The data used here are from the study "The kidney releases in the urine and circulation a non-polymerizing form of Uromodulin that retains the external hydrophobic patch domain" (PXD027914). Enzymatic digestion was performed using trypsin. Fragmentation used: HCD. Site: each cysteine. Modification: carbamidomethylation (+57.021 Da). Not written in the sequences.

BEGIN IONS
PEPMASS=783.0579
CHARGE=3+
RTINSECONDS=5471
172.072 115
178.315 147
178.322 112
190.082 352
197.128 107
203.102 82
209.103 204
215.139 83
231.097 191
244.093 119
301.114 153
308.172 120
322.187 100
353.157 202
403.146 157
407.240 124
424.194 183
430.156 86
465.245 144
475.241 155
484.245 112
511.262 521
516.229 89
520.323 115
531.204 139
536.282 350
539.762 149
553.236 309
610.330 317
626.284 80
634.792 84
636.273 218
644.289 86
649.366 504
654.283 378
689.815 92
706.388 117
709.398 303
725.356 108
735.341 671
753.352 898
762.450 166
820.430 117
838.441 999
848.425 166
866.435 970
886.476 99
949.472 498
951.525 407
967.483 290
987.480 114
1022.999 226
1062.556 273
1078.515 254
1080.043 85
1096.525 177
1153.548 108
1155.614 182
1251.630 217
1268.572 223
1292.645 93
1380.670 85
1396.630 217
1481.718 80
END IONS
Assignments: 838.441 = y_9 | 866.435 = b_8 | 753.352 = b_7 | 735.341 = b_7-H2O | 511.262 = y_6 | 949.472 = b_9-H2O | 951.525 = y_10 | 654.283 = b_6 | 190.082 = y_3 | 610.330 = y_7 | 553.236 = b_5 | 709.398 = y_8 | 967.483 = b_9 | 1062.556 = y_11-NH3 | 1078.515 = b_10-H2O | 1022.999 = b_19 2+ | 1268.572 = b_12 | 636.273 = b_6-H2O | 1251.630 = y_13 | 1396.630 = b_13 | 209.103 = internal HA | 353.157 = b_3 | 231.097 = internal ET | 424.194 = b_4 | 1096.525 = b_10 | 848.425 = b_8-H2O | 403.146 = internal TEGD | 475.241 = b_9-H2O 2+ | 301.114 = internal GDQ | 539.762 = b_10-H2O 2+ | 465.245 = internal EVVH | 407.240 = internal VVHA | 308.172 = internal VHA | 244.093 = internal DQ | 820.430 = y_9-H2O | 172.072 = y_3-H2O | 987.480 = b_18 2+ | 484.245 = b_9 2+ | 725.356 = a_7 | 1153.548 = b_11 | 197.128 = internal LT-H2O | 322.187 = internal HAI | 689.815 = b_13-H2O 2+ | 430.156 = internal EGDQ | 1380.670 = y_14 | 634.792 = b_12 2+ | 215.139 = internal LT | 203.102 = internal ET-CO | 1481.718 = y_15 | 626.284 = a_6
Sequence: SQHAETVLTEGDQIEVVHAIGGG [99%]
Modifications: none
Calculated monoisotopic mass: 2346.1452 Da
Precursor mass error: +2.9 ppm
Matched intensity: 84%
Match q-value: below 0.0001
Measured neutral mass: 2346.152 Da
Stretches of unproven order: S1-H3